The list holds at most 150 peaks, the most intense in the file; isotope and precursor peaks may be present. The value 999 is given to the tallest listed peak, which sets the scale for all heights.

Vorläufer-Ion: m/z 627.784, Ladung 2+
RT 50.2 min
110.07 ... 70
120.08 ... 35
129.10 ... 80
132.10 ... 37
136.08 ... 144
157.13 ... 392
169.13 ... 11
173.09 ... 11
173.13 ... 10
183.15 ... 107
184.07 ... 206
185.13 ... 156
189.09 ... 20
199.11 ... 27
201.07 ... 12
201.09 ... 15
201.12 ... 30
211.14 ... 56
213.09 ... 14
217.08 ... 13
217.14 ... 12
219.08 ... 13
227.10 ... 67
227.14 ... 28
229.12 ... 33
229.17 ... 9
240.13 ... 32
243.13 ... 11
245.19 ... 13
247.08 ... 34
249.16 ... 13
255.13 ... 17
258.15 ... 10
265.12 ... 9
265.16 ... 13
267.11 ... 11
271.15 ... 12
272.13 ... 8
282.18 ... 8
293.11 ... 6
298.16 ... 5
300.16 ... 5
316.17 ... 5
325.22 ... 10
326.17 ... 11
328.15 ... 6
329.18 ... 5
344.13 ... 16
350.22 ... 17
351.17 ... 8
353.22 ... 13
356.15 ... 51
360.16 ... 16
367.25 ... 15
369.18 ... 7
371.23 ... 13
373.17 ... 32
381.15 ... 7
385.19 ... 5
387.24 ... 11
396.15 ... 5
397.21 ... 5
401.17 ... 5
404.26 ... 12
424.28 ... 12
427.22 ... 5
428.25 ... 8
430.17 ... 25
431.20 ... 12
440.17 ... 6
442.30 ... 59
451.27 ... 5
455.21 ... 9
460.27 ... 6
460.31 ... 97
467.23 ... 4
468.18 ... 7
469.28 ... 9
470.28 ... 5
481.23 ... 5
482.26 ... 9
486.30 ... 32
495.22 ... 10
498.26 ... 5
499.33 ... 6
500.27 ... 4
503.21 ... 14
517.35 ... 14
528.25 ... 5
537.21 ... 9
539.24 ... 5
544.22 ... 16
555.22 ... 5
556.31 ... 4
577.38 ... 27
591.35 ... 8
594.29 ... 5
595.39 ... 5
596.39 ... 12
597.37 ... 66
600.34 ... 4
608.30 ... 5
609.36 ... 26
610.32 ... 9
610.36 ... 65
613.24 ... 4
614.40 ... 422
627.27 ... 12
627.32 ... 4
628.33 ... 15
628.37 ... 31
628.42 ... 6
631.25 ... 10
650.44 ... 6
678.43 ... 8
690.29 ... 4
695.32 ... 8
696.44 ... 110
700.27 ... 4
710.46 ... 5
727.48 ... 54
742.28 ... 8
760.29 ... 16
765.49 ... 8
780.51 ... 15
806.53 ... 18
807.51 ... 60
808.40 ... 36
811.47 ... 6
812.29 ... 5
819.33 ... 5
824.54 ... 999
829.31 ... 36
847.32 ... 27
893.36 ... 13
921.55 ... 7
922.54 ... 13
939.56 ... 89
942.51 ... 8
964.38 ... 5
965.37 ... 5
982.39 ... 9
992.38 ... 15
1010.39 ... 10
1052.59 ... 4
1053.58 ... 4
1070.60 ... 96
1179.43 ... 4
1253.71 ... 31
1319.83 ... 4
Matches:
  YEHNSESYLL, 90%
Mods: none | Molecular formula: C56H79N13O20 | Matched intensity: 9% | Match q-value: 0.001 | Precursor neutral mass: 1253.553 Da
Annotation:
y1 132.10
y2 245.19
b2 293.11
b3 430.17
b4 544.22
b5 631.25
b6 760.29
b7 847.32
b8 1010.39
b5-H2O 613.24
b6-H2O 742.28
b7-H2O 829.31
b8-H2O 992.38
a2 265.12
a7 819.33
a8 982.39
imm. H 110.07
imm. Y 136.08
Apparently also in the isolation window: AIMDPLPLRTK, charge 2, m/z 627.87; its peaks: b2 185.13, b3 316.17, y3 404.26, b4 431.20, y4 517.35, b5 528.25, y5 614.40, y6 727.48, y7 824.54, y8 939.56, y9 1070.60

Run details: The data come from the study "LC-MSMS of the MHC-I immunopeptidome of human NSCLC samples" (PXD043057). Sampled organism(s): Homo sapiens. Conditions of this sample: material: lung tumor tissue; clinical group: non-small cell lung carcinoma; extract: MHC class I immunoprecipitation (W6/32), eluted peptides. No protease was added before measurement. These spectra were measured on orbitrap.